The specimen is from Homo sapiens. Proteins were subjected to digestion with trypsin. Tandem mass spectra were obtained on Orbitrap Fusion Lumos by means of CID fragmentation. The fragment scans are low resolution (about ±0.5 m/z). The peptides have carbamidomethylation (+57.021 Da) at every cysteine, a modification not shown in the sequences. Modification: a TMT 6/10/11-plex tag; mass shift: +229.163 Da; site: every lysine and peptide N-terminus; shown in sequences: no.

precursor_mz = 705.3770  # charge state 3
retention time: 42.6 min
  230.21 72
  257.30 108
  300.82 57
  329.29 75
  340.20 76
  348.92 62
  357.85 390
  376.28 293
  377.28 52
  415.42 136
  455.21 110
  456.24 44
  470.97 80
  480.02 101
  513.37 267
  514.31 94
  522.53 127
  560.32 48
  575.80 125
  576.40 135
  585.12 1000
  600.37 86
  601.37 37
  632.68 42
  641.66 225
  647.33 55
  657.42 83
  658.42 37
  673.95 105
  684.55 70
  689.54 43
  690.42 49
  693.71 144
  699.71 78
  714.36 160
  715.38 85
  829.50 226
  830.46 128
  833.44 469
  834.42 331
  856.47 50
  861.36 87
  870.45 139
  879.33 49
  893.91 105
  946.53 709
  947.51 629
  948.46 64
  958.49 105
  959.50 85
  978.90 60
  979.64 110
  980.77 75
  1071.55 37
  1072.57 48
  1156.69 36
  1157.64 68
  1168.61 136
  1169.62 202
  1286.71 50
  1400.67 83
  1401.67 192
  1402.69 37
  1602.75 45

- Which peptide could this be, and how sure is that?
  VSGSSGELPLEDGGSHK 99%

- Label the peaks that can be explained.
  376.28,y_1
513.37,y_2
257.30,y_2^2
600.37,y_3
300.82,y_3^2
657.42,y_4
714.36,y_5
829.50,y_6
415.42,y_6^2
958.49,y_7
480.02,y_7^2
1071.55,y_8
1168.61,y_9
585.12,y_9^2
641.66,y_10^2
893.91,y_16^2
329.29,b_1
560.32,b_4
647.33,b_5
833.44,b_7
946.53,b_8
522.53,b_9^2
1156.69,b_10
1400.67,b_12
575.80,y_9-18^2
455.21,b_3-18
357.85,y_5^2 or y_8^3
699.71,p-18^3
377.28,y_1 13C
456.24,b_3-18 13C
514.31,y_2 13C
601.37,y_3 13C
658.42,y_4 13C
715.38,y_5 13C
830.46,y_6 13C

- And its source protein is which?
  HMG domain-containing protein 4 (HMGXB4, Q9UGU5), residues 152 to 168.

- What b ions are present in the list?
  b1, b4, b5, b7, b8, b9, b10 and b12.

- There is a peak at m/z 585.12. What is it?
  Ion y_9^2 is the peak at m/z 585.12: the last 9 residues (PLEDGGSHK), charge 2+.

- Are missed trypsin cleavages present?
  None.